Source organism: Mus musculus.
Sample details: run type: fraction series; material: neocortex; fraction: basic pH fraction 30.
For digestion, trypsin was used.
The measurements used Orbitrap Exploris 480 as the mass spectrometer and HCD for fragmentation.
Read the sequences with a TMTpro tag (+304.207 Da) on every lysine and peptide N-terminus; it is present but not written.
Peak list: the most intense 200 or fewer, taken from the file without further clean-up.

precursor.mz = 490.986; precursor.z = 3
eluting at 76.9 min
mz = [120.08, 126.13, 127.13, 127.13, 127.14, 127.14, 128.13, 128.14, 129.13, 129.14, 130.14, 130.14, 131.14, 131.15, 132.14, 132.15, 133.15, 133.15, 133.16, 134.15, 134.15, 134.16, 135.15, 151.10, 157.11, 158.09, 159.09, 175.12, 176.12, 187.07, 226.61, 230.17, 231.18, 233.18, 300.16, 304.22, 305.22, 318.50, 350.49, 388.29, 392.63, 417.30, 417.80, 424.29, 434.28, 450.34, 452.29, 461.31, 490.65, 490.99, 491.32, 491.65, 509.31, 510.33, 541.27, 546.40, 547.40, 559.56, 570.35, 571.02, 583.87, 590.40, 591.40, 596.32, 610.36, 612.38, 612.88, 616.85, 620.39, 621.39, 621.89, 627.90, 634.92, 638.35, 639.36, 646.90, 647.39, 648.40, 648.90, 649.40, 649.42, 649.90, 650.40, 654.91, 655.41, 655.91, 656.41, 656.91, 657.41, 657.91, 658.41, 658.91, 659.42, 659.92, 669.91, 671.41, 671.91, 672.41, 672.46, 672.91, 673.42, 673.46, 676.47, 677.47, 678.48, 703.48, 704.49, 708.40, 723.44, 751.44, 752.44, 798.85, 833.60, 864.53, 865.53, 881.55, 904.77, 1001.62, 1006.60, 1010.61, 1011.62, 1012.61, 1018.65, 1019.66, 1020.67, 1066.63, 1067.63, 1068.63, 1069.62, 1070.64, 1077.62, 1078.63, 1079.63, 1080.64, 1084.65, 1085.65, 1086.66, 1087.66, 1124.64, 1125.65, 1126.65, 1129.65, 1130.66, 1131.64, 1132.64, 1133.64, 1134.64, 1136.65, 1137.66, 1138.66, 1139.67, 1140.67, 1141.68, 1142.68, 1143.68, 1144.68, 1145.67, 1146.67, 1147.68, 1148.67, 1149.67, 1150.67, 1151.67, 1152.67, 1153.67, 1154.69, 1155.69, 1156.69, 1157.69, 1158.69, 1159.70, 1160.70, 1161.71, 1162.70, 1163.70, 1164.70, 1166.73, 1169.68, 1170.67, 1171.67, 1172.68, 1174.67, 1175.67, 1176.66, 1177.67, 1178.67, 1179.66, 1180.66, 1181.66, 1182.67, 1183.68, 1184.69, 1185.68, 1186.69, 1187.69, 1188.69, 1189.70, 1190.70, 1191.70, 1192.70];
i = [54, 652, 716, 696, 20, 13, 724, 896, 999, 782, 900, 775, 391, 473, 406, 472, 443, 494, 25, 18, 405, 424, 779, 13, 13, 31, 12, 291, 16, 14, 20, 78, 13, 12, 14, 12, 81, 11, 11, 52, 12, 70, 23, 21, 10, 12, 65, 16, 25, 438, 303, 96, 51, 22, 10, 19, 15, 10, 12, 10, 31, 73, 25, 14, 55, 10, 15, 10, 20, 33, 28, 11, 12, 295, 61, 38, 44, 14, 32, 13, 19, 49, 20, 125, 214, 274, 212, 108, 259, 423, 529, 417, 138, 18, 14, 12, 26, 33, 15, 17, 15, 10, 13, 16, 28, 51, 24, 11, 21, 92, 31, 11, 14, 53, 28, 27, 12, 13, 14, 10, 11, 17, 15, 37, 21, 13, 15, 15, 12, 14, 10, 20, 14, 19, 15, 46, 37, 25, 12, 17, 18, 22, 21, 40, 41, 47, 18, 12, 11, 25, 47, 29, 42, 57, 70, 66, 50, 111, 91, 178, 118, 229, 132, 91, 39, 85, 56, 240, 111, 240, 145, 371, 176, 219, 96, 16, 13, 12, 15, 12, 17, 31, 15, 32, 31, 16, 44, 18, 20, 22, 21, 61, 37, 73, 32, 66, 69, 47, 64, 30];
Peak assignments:
175.12 → y1 +R
304.22 → y2 2+ +K
833.60 → y4 +IL
417.30 → y4 2+
1019.66 → y6 +GE
510.33 → y6 2+
452.29 → b1 +F
509.31 → b2 +G
638.35 → b3 +E
751.44 → b4 +I
864.53 → b5 +L
157.11 → y1-H2O
158.09 → y1-NH3
590.40 → y2-NH3
703.48 → y3-NH3
424.29 → a1
610.36 → a3
723.44 → a4
490.99 → prec 3+
120.08 → F immonium
305.22 → whole tag
126.13 → tag reporter
127.13 → tag reporter
127.13 → tag reporter
127.14 → tag reporter
127.14 → tag reporter
128.13 → tag reporter
128.14 → tag reporter
129.13 → tag reporter
129.14 → tag reporter
130.14 → tag reporter
130.14 → tag reporter
131.14 → tag reporter
131.15 → tag reporter
132.14 → tag reporter
132.15 → tag reporter
133.15 → tag reporter
133.15 → tag reporter
133.16 → tag reporter
134.15 → tag reporter
134.15 → tag reporter
134.16 → tag reporter
135.15 → tag reporter
176.12 → y1 isotope
417.80 → y4 2+ isotope
491.32 → prec 3+ isotope
491.65 → prec 3+ 2nd isotope
591.40 → y2-NH3 isotope
639.36 → b3 isotope
704.49 → y3-NH3 isotope
752.44 → b4 isotope
865.53 → b5 isotope
1020.67 → y6 isotope
Candidate peptides:
1) FGEILKR | confident
Theoretical neutral mass: 1469.9215 Da
Protein: Adenosine kinase (Adk, P55264)
Taxon: Mus musculus
Measured neutral mass: 1469.936 Da
Order not fixed by the main ion series: none